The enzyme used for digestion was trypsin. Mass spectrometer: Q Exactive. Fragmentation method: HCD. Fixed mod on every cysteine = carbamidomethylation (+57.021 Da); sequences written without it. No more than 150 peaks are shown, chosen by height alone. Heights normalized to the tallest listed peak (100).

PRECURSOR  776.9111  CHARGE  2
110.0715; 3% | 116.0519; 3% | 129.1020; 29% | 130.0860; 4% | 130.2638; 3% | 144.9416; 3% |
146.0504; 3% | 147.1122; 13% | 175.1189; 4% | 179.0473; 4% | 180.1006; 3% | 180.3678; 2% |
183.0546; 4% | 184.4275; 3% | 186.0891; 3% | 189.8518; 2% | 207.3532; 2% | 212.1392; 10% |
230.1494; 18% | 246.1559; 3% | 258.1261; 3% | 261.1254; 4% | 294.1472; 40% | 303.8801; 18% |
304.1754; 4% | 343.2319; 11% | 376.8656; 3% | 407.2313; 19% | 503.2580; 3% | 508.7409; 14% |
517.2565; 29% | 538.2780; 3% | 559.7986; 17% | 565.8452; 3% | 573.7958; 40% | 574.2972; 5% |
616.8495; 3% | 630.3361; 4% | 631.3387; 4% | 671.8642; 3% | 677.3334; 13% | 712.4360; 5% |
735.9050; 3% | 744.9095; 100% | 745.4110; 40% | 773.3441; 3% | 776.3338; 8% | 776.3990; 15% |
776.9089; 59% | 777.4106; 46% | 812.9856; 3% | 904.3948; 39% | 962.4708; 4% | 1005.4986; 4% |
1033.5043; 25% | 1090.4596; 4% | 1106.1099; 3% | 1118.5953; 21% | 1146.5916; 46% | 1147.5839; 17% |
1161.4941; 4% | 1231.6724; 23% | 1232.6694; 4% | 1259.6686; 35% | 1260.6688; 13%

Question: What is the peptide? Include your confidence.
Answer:
* FRKETDNAAIIM(+15.99)K	highly likely

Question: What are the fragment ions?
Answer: y1 (147.1122); y2 (294.1472); y3 (407.2313); b2 (304.1754); b8 (962.4708); b9 (1033.5043); b9(2+) (517.2565); b10 (1146.5916); b10(2+) (573.7958); b11 (1259.6686); b11(2+) (630.3361); y1-H2O (129.1020); y1-NH3 (130.0860); y2-CH4SO (230.1494); y3-CH4SO (343.2319); y7-CH4SO (712.4360); b9-NH3(2+) (508.7409); a10 (1118.5953); a11 (1231.6724); precursor-CH4SO(2+) (744.9095); precursor(2+) (776.9089); int IM(+15.99) (261.1254); b10(2+) iso1 (574.2972); precursor-CH4SO(2+) iso1 (745.4110); precursor(2+) iso1 (777.4106); a11 iso1 (1232.6694); b11 iso1 (1260.6688)